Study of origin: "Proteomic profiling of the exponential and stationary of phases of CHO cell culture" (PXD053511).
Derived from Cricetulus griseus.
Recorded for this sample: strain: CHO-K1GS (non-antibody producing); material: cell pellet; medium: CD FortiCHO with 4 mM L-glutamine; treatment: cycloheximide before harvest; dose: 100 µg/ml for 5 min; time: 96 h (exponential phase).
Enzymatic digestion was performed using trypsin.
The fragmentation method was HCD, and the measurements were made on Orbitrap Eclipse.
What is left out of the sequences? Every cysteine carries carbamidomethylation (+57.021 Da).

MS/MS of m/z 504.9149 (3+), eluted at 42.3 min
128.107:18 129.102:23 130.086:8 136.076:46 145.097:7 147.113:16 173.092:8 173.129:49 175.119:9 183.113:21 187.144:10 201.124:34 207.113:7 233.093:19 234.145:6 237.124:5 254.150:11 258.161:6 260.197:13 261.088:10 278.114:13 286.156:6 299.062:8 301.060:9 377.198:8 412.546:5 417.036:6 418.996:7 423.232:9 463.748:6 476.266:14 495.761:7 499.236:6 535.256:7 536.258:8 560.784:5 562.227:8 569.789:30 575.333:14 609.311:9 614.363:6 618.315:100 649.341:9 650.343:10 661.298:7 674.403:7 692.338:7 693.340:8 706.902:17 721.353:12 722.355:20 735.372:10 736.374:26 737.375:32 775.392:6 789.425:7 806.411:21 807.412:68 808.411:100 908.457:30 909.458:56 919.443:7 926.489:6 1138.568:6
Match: YNPPDHDVVVMAR
Posterior probability: 99%
PTMs: none
Elemental formula: C66H101N19O20S
Precursor error: +2.5 ppm
Cleavages seen: 9 of 12
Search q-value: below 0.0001
Residues whose order the peaks leave open: Y1-N2, P4-D5, M11-A12
Labelled peaks: [(136.08, "Y immonium"), (175.12, "y1"), (261.09, "b2-NH3"), (278.11, "b2"), (377.20, "y3"), (412.55, "y11 3+"), (463.75, "y8 2+"), (476.27, "y4"), (499.24, "precursor-NH3 3+"), (560.78, "y10-H2O 2+"), (562.23, "int(PPDHD)"), (569.79, "y10 2+"), (575.33, "y5"), (609.31, "y11-H2O 2+"), (618.32, "y11 2+"), (661.30, "b12-NH3 2+"), (674.40, "y6"), (789.43, "y7"), (909.46, "y8-NH3"), (926.49, "y8"), (1138.57, "y10")]